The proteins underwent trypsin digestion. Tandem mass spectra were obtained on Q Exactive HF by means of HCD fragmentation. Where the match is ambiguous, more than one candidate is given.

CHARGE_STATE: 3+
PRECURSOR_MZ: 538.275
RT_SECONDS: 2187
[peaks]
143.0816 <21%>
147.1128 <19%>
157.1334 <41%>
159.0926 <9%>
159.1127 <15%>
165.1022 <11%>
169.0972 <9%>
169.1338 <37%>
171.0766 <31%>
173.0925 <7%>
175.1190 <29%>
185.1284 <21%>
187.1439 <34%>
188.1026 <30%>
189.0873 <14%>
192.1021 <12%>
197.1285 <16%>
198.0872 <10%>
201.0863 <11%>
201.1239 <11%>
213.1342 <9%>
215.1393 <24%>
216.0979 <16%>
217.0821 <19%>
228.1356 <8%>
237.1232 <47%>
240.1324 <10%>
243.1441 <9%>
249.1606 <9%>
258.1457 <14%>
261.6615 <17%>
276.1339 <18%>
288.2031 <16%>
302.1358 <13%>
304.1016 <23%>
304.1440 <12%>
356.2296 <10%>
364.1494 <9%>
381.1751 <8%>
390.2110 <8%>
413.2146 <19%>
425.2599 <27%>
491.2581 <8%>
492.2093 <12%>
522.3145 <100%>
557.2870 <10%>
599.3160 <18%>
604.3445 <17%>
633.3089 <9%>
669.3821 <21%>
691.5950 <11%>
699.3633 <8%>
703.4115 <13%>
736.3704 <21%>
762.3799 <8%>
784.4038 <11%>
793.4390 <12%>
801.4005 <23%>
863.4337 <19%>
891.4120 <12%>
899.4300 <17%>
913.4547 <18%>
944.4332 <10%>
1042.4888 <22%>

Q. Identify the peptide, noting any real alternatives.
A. NTGGKIEEDFPHIR, 99%

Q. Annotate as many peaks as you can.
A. 175.1190 is y1, 288.2031 is y2, 425.2599 is y3, 213.1342 is y3(2+), 522.3145 is y4, 261.6615 is y4(2+), 669.3821 is y5, 784.4038 is y6, 913.4547 is y7, 1042.4888 is y8, 699.3633 is y12(2+), 216.0979 is b2, 944.4332 is b9, 198.0872 is b2-18, 188.1026 is a2, 243.1441 is int GGK, 356.2296 is int GGKI

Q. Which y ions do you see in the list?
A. y1, y2, y3, y4, y5, y6, y7, y8 and y12.

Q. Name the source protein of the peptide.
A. PDS5 cohesin associated factor B (PDS5B, F1N7G8), residues 694 to 707.

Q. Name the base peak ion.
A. m/z 522.3145 is labelled y4, which refers to the last 4 residues (PHIR), charge 1+.

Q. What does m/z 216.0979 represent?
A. The annotation at m/z 216.0979 is b2, which stands for the first 2 residues (NT), charge 1+.